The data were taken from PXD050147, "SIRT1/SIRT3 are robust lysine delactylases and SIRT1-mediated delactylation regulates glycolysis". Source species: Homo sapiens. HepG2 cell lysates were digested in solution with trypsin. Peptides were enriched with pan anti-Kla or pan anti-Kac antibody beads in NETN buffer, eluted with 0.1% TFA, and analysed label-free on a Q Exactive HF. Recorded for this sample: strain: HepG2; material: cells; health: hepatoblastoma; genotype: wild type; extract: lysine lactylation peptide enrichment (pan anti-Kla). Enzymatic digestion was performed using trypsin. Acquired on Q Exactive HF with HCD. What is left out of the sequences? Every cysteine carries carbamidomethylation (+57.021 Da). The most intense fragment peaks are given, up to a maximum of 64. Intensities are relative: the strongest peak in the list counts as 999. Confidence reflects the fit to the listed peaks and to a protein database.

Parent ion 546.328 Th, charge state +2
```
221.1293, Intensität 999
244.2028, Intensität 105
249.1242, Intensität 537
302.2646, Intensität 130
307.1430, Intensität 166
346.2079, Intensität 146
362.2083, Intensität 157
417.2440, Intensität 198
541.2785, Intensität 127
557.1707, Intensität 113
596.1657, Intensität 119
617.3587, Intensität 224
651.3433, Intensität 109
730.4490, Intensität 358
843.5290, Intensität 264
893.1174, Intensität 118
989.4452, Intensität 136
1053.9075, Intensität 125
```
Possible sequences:
1) TFLLK[+72.0211]AQAK, very likely
Mods: lactylation on K5 | Elemental formula: C51H86N12O14 | Matched intensity: 70% | Bonds covered: 5 of 8 | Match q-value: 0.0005 | Taxon: Homo sapiens | Residues the ladder does not order: T1-F2, Q7-K9
Peak identities:
221.13  a_2+
249.12  b_2+
346.21  y_3+
362.21  b_3+
417.24  y_4+
617.36  y_5+
730.45  y_6+
843.53  y_7+